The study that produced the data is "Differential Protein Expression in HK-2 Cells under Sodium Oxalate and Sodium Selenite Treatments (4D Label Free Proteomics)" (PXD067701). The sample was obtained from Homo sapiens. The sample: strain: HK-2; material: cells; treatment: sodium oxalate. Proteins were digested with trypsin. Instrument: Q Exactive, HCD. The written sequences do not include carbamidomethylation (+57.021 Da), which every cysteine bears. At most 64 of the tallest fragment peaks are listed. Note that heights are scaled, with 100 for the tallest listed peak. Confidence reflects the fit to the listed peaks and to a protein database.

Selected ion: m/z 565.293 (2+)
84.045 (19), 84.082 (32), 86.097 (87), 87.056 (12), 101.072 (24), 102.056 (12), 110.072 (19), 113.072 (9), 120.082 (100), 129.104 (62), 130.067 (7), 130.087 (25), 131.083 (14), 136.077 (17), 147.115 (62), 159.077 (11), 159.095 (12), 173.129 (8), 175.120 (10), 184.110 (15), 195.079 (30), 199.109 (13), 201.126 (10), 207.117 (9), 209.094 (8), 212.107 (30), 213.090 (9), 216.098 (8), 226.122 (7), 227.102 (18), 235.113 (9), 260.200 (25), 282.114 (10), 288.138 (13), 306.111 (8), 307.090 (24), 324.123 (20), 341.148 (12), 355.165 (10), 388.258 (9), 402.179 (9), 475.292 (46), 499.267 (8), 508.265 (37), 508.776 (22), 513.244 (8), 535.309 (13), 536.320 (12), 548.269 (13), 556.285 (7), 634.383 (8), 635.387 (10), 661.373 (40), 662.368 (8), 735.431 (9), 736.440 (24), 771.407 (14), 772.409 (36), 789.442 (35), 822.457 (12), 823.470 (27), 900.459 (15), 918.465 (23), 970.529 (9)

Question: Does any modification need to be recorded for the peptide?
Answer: Negative.

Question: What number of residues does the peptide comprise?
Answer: A total of 9 residues.

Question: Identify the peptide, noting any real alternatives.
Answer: NPEQWSQLK
How sure: firm, 99%
Alternative assignments: none close

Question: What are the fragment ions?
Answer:
imm. L/I 86.097
y1+ 147.115
y1-H2O+ 129.104
y4+ 475.292
y5+ 661.373
y8++ 508.265
y6-NH3+ 772.409
y6+ 789.442
imm. K-NH3 84.082
b2-NH3+ 195.079
b2+ 212.107
y2+ 260.200
y1-NH3+ 130.087
imm. Q 101.072
y7+ 918.465
b3-NH3+ 324.123
imm. E-H2O 84.045
a2+ 184.110
y7-H2O+ 900.459
y6-H2O+ 771.407
b3+ 341.148
a1+ 87.056
imm. W 159.095
imm. E 102.056
int(PEQ) 355.165
y3+ 388.258
int(QWS) 402.179
y8-H2O++ 499.267
int(SQ) 216.098
precursor-H2O++ 556.285

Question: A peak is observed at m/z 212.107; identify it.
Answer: The identity of the m/z 212.107 peak is b2+: the first 2 residues (NP), charge 1+.

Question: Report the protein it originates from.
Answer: Activated RNA polymerase II transcriptional coactivator p15 (SUB1, P53999), residues 106 to 114.

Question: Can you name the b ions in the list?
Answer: b2 and b3.